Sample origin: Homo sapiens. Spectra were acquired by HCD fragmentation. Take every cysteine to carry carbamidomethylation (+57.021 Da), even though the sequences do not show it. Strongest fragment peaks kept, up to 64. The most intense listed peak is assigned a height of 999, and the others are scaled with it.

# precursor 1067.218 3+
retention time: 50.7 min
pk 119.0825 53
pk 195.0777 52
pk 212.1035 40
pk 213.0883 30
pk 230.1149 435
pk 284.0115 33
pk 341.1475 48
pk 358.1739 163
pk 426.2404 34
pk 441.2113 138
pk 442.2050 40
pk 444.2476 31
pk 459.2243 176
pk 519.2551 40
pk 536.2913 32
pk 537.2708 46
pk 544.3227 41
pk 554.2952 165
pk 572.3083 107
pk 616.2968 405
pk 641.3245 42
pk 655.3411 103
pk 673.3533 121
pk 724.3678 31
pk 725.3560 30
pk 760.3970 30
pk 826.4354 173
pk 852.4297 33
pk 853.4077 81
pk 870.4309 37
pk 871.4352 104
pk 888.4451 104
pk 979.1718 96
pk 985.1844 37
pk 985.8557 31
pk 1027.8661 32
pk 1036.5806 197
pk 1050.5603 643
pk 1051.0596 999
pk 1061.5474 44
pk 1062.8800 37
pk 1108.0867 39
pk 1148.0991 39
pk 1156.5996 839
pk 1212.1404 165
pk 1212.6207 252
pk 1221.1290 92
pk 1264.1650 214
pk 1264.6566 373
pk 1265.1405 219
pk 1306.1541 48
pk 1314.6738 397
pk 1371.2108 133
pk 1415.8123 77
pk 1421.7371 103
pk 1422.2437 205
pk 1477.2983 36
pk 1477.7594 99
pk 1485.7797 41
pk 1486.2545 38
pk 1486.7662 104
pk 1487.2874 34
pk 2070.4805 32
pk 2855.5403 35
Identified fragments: 616.30 -> y6; 826.44 -> y8 +PL; 1036.58 -> y10 +PL; 1050.56 -> y20^2+; 1108.09 -> y21^2+ +D; 1156.60 -> y22^2+ +P; 1314.67 -> y25^2+ +TSQ; 1371.21 -> y26^2+ +L; 1421.74 -> y27^2+ +T; 1485.78 -> y28^2+ +Q; 230.11 -> b2 +TQ; 358.17 -> b3 +Q; 459.22 -> b4 +T; 572.31 -> b5 +L; 673.35 -> b6 +T; 760.40 -> b7 +S; 888.45 -> b8 +Q; 1148.10 -> y22-NH3^2+; 1306.15 -> y25-NH3^2+; 212.10 -> b2-H2O; 213.09 -> b2-NH3; 341.15 -> b3-NH3; 441.21 -> b4-H2O; 554.30 -> b5-H2O; 655.34 -> b6-H2O; 870.43 -> b8-H2O; 1061.55 -> parent-NH3^3+; 444.25 -> internal QTLT; 1051.06 -> y20^2+ iso1; 1422.24 -> y27^2+ iso1
Hits:
  TQQTLTSQPDPSSEERPPALPLPLPGGEEK (90%)
Molecular formula: C138H223N37O50
Theoretical neutral mass: 3198.6045 Da
Intensity explained: 69%
Cleavages seen: 12 of 29
Organism: Homo sapiens
Stretches of unproven order: T1-Q2, P11-L20, P21-L22, P23-L24, P25-K30